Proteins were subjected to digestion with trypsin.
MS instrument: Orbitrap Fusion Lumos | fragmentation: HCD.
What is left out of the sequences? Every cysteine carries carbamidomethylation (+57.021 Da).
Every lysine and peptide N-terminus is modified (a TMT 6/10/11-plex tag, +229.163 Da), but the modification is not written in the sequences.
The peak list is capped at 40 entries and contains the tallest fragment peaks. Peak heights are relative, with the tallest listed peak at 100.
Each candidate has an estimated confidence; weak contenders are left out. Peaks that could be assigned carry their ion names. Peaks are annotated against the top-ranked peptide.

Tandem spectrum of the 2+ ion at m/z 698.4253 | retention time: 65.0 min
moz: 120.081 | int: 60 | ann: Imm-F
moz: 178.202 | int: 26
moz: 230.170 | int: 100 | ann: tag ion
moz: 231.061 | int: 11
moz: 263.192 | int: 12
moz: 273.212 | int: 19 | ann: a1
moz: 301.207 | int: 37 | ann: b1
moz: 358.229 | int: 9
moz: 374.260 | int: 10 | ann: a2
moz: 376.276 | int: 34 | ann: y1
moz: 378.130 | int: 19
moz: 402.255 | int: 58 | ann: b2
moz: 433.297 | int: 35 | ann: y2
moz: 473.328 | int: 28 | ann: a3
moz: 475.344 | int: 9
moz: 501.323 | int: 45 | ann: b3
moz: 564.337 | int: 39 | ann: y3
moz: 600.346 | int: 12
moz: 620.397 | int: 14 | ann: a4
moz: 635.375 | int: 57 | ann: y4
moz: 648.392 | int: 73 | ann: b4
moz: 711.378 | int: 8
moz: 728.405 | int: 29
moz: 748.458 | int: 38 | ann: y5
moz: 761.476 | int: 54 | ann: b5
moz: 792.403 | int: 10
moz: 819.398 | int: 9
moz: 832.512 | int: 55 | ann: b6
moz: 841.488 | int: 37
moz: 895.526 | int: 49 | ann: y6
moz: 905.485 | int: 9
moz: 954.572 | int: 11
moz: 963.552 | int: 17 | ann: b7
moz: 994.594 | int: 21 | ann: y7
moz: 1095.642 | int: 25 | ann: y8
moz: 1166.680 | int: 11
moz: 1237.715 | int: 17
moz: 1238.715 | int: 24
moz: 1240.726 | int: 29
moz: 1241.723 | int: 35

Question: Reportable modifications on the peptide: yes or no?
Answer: No, there is none to report.

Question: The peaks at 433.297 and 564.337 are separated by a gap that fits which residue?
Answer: A difference of 131.040 is observed; it matches methionine (M), residue mass 131.040.

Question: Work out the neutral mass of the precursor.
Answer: In daltons, 1394.836, from (m/z − 1.00728) × 2.

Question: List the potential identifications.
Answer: ATVFLAMGK (confidence 99%)

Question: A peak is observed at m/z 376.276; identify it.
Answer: The peak at m/z 376.276 comes from y1, that is, the last residue (K), charge 1+.

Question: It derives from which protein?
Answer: DnaJ homolog subfamily C member 3 (Dnajc3, Q91YW3), residues 78 to 86.